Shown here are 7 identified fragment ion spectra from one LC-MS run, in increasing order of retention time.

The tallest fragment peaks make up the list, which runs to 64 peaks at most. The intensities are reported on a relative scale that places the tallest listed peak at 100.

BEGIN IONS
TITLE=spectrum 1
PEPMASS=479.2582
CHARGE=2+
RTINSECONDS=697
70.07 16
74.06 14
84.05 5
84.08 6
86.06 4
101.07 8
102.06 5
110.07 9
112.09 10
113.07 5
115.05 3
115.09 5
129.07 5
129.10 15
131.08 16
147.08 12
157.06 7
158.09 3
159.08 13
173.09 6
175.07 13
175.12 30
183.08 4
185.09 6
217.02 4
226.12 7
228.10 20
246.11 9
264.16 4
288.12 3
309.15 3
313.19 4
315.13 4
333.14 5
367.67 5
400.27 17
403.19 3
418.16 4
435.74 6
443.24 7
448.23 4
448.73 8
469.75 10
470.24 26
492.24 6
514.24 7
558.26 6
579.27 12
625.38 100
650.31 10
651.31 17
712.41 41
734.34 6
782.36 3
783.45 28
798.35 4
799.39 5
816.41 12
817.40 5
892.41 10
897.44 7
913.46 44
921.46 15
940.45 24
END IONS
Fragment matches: P immonium at 70.07, Q-NH3 immonium at 84.05, K-NH3 immonium at 84.08, Q immonium at 101.07, R-NH3 immonium at 112.09, int(SA-CO) at 131.08, a(2) at 147.08, b(2)-H2O at 157.06, y(1)-NH3 at 158.09, int(SA) at 159.08, b(2) at 175.07, y(1) at 175.12, int(SP) at 185.09, int(PQ) at 226.12, b(3)-H2O at 228.10, b(3) at 246.11, b(4)-H2O at 315.13, b(4) at 333.14, y(3) at 400.27, y(8) 2+ at 435.74, b(6) at 558.26, y(5) at 625.38, y(6) at 712.41, y(7) at 783.45
Possible identities:
  SSASPQPKR [99%]
Modified residues: none; Chemical formula: C39H68N14O14; Precursor error: -2.2 ppm; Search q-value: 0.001; Organism: Homo sapiens

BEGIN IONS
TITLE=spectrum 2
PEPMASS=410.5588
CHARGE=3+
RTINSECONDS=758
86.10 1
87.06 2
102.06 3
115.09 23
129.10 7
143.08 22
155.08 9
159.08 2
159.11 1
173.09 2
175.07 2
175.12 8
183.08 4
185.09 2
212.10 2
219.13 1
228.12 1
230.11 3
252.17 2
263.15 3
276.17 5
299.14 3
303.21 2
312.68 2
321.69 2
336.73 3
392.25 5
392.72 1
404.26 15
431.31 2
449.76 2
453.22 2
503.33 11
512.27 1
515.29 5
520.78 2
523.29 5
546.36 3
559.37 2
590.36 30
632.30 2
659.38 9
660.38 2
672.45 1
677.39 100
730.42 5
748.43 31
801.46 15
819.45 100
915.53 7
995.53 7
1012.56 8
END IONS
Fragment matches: L/I immonium at 86.10, N immonium at 87.06, a(1) at 102.06, a(2) at 173.09, y(1) at 175.12, b(2)-H2O at 183.08, y(2) at 303.21, y(5) 2+ at 336.73, y(6)-H2O 2+ at 392.25, y(3) at 431.31, y(7)-NH3 2+ at 449.76, y(8) 2+ at 515.29, y(4) at 559.37, y(5) at 672.45, y(7) at 915.53, y(8)-NH3 at 1012.56
Possible identities:
  EANNELQKKR [90%]
Modified residues: none; Chemical formula: C50H88N18O18; Precursor error: +1.8 ppm; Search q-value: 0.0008; Organism: Homo sapiens

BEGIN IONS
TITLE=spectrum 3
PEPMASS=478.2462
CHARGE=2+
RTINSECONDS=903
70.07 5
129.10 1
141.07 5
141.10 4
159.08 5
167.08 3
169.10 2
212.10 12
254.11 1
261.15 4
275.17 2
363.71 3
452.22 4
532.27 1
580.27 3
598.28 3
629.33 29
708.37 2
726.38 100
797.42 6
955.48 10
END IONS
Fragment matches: P immonium at 70.07, y(1)-H2O at 129.10, b(2)-H2O at 141.07, int(AP-CO) at 141.10, b(2) at 159.08, int(AP) at 169.10, b(3)-H2O at 212.10, y(2) at 275.17, int(PPQE) at 452.22, y(4) at 532.27, int(PPQEQ) at 580.27, y(5) at 629.33, y(6)-H2O at 708.37, y(6) at 726.38, y(7) at 797.42, precursor at 955.48
Possible identities:
  ASAPPQEQK [99%]
Modified residues: none; Chemical formula: C40H66N12O15; Precursor error: +0.8 ppm; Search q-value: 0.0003; Organism: Homo sapiens

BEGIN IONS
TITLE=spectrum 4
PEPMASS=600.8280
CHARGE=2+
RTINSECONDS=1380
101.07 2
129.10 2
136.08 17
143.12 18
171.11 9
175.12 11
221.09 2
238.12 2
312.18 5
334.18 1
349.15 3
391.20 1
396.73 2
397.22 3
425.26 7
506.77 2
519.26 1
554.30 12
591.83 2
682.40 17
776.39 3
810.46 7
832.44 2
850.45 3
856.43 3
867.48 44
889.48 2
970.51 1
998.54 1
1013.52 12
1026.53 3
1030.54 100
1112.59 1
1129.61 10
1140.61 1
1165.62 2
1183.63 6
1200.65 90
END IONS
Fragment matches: Q immonium at 101.07, Y immonium at 136.08, a(2) at 143.12, b(2) at 171.11, y(1) at 175.12, int(YG) at 221.09, y(2) at 312.18, b(3) at 334.18, int(YGQ) at 349.15, b(4) at 391.20, y(6)-H2O 2+ at 396.73, y(6)-NH3 2+ at 397.22, y(3) at 425.26, y(8)-H2O 2+ at 506.77, b(5) at 519.26, y(4) at 554.30, precursor-H2O 2+ at 591.83, y(5) at 682.40, b(7) at 776.39, y(6) at 810.46, y(7)-NH3 at 850.45, y(7) at 867.48, b(8) at 889.48, a(9) at 998.54, y(8)-NH3 at 1013.52, b(9) at 1026.53, y(8) at 1030.54, y(9)-NH3 at 1112.59, y(9) at 1129.61, precursor at 1200.65
Possible identities:
  AVYGQKEIHR [99%]
Modified residues: none; Chemical formula: C53H85N17O15; Precursor error: +0.3 ppm; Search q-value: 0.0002; Organism: Homo sapiens

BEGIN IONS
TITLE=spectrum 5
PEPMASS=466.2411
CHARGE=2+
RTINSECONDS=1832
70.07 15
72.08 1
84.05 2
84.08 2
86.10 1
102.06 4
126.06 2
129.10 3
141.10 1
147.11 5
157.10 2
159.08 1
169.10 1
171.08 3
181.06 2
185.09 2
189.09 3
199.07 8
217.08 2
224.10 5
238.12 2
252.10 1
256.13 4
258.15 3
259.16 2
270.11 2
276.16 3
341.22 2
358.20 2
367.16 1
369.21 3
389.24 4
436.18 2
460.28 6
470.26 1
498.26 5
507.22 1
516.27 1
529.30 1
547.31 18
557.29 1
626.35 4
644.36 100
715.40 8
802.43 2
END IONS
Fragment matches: P immonium at 70.07, E-H2O immonium at 84.05, K-NH3 immonium at 84.08, L/I immonium at 86.10, a(1) at 102.06, y(1)-H2O at 129.10, int(AP-CO) at 141.10, y(1) at 147.11, int(PS-CO) at 157.10, int(SA) at 159.08, int(AP) at 169.10, int(PS) at 185.09, a(2) at 189.09, b(2)-H2O at 199.07, b(2) at 217.08, int(SAP-H2O) at 238.12, int(SAP) at 256.13, y(2)-H2O at 258.15, b(3)-H2O at 270.11, y(2) at 276.16, y(7) 2+ at 358.20, b(4)-H2O at 367.16, int(PSAL) at 369.21, y(3) at 389.24, y(4) at 460.28, int(PSALE) at 498.26, y(5)-H2O at 529.30, y(5) at 547.31, y(6)-H2O at 626.35, y(6) at 644.36, y(7) at 715.40, y(8) at 802.43
Possible identities:
  ESAPSALEK [99%]
Modified residues: none; Chemical formula: C39H66N10O16; Precursor error: +2.0 ppm; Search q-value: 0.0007; Organism: Homo sapiens

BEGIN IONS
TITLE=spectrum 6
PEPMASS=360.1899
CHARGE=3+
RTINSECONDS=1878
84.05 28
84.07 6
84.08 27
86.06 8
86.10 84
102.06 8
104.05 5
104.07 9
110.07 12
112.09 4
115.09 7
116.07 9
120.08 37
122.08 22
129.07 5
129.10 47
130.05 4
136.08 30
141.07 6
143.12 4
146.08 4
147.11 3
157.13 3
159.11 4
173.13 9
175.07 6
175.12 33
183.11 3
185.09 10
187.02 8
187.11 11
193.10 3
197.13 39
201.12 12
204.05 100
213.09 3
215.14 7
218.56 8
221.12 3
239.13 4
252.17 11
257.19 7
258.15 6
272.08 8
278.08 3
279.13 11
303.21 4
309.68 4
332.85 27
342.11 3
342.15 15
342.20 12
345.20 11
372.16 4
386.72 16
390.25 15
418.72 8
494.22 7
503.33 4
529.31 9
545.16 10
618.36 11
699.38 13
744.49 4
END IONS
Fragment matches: E-H2O immonium at 84.05, K-NH3 immonium at 84.08, L/I immonium at 86.10, a(1) at 102.06, M immonium at 104.05, R-NH3 immonium at 112.09, y(1) at 175.12, a(2) at 215.14, y(4) 2+ at 252.17, y(2) at 303.21, y(5) 2+ at 309.68, y(6) 2+ at 345.20, b(3)-H2O at 372.16, y(7)-CH4SO 2+ at 386.72, y(3) at 390.25, y(7) 2+ at 418.72, y(4) at 503.33, y(5) at 618.36
Possible identities:
  ELM[Oxidation]ADISKR [99%]
Modified residues: oxidation on M3; Chemical formula: C44H79N13O16S; Precursor error: -0.9 ppm; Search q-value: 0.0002

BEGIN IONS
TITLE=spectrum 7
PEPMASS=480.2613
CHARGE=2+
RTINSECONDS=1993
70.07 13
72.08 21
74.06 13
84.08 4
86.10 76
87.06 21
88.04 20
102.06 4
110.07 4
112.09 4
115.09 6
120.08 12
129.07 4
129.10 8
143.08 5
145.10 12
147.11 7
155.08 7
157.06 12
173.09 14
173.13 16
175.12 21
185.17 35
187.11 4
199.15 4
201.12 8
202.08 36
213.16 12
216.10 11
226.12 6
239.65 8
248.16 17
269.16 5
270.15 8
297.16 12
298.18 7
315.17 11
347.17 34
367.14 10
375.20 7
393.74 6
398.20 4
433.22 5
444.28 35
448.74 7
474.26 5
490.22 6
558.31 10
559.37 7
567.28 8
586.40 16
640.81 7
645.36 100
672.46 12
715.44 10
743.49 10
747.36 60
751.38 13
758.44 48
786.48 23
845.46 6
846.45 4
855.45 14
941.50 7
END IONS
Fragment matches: P immonium at 70.07, V immonium at 72.08, T immonium at 74.06, K-NH3 immonium at 84.08, L/I immonium at 86.10, a(1) at 87.06, y(1)-H2O at 129.10, y(1) at 147.11, int(SI-CO) at 173.13, int(SI) at 201.12, b(2) at 202.08, y(2) at 248.16, b(3)-H2O at 297.16, int(PVT) at 298.18, b(3) at 315.17, int(SNPV) at 398.20, y(4) at 444.28, y(6) at 645.36, y(7) at 758.44
Possible identities:
  NSISNPVTK [99%]
Modified residues: none; Chemical formula: C40H70N12O15; Precursor error: -0.3 ppm; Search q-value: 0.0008; Organism: Homo sapiens

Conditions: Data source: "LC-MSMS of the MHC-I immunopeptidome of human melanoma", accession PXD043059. Sample species: Homo sapiens. The study maps the MHC class I immunopeptidome of human melanoma to identify tumor antigens for immunotherapy. HLA class I-bound peptides were immunopurified and sequenced by LC-MS/MS, and the peptides were identified against sample-specific databases built from RNA-sequencing. The deposited runs come from several melanoma samples (cell lines or tumor tissues), each injected once or twice, with no treatment groups. Sample details: extract: MHC class I immunoprecipitated peptides. Note that the peptides were measured with no protease digestion. MS/MS acquired on orbitrap.